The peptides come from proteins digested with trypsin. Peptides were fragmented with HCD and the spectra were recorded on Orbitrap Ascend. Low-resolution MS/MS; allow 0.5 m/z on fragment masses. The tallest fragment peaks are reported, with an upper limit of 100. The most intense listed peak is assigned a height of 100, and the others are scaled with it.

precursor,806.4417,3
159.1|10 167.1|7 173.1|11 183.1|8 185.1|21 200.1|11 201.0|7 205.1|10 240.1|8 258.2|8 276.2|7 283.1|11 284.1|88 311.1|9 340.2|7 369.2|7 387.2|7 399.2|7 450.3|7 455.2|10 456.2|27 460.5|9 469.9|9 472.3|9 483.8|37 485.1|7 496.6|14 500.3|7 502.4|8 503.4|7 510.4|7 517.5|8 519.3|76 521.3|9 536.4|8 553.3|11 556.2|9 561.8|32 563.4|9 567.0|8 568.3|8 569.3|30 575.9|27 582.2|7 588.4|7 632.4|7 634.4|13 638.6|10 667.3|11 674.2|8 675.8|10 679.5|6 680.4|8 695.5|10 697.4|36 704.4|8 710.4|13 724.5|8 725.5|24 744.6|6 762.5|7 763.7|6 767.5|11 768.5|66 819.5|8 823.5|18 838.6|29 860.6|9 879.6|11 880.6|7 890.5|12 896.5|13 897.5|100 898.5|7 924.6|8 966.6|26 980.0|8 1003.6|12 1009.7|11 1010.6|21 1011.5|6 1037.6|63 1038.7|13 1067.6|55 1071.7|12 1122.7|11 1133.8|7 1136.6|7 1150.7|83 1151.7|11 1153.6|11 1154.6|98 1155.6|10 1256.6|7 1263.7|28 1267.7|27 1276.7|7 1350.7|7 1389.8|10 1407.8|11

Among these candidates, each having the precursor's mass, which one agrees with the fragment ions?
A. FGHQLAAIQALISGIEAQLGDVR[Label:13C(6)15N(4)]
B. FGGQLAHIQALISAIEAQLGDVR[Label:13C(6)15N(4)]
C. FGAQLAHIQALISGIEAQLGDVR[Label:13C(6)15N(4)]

Answer: C (FGAQLAHIQALISGIEAQLGDVR[Label:13C(6)15N(4)]). The counts of b and y ions that match are 34 for A, 19 for B and 36 for C.

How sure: 99%
Matched peaks:
- 167.1: y1-H2O
- 185.1: y1
- 205.1: b2
- 258.2: b3-H2O
- 276.2: b3
- 284.1: y2
- 387.2: b4-NH3
- 399.2: y3
- 456.2: y4
- 483.8: b9++
- 500.3: b5-NH3
- 517.5: b5
- 519.3: b10++
- 567.0: b11-H2O++
- 569.3: y5
- 575.9: b11++
- 588.4: b6
- 632.4: b12++
- 634.4: y12++
- 675.8: b13++
- 679.5: y6-H2O
- 680.4: y6-NH3
- 695.5: b14-H2O++
- 697.4: y6
- 704.4: b14++
- 725.5: b7
- 768.5: y7
- 897.5: y8
- 898.5: y8 13C
- 966.6: b9
- 1010.6: y9
- 1011.5: y9 13C
- 1037.6: b10
- 1038.7: b10 13C
- 1067.6: y10
- 1071.7: y20++
- 1150.7: b11
- 1151.7: b11 13C
- 1154.6: y11
- 1155.6: y11 13C
- 1263.7: b12
- 1267.7: y12
- 1350.7: b13
- 1389.8: b14-H2O
- 1407.8: b14